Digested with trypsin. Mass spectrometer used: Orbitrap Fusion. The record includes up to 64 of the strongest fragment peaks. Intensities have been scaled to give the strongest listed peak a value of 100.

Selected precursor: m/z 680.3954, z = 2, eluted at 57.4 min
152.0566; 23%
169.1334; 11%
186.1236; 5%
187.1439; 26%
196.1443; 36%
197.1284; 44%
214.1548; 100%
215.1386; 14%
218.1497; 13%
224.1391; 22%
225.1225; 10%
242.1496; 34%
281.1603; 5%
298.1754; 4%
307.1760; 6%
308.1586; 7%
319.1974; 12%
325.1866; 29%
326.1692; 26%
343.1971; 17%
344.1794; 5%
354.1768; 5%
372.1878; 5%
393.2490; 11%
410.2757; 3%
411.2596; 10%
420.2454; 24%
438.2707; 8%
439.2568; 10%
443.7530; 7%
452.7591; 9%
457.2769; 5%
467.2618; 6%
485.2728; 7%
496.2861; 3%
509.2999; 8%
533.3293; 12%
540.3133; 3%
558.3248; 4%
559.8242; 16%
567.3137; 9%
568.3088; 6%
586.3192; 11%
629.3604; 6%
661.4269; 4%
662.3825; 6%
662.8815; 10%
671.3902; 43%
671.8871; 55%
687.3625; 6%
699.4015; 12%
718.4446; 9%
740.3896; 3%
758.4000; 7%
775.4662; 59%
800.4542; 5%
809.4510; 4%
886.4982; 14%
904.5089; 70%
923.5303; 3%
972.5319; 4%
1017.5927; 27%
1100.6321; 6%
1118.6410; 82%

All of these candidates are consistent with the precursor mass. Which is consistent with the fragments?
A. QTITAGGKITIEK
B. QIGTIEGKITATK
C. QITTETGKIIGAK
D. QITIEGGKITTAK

Best fit: D

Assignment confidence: near certain, 99%
Marked peaks:
| m/z | ion |
|---|---|
| 218.1497 | y2 |
| 319.1974 | y3 |
| 420.2454 | y4 |
| 533.3293 | y5 |
| 661.4269 | y6 |
| 718.4446 | y7 |
| 775.4662 | y8 |
| 904.5089 | y9 |
| 452.7591 | y9²⁺ |
| 1017.5927 | y10 |
| 509.2999 | y10²⁺ |
| 1118.6410 | y11 |
| 559.8242 | y11²⁺ |
| 242.1496 | b2 |
| 343.1971 | b3 |
| 886.4982 | y9-H2O |
| 443.7530 | y9-H2O²⁺ |
| 1100.6321 | y11-H2O |
| 224.1391 | b2-H2O |
| 225.1225 | b2-NH3 |
| 325.1866 | b3-H2O |
| 326.1692 | b3-NH3 |
| 438.2707 | b4-H2O |
| 439.2568 | b4-NH3 |
| 567.3137 | b5-H2O |
| 809.4510 | b8-H2O |
| 214.1548 | a2 |
| 671.3902 | p-H2O²⁺ |
| 671.8871 | p-NH3²⁺ |
| 186.1236 | int(GK) |
| 187.1439 | int(IT-CO) |
| 197.1284 | int(IT-H2O) |
| 215.1386 | int(IT) |
| 344.1794 | int(TIE) |
| 372.1878 | int(EGGK) |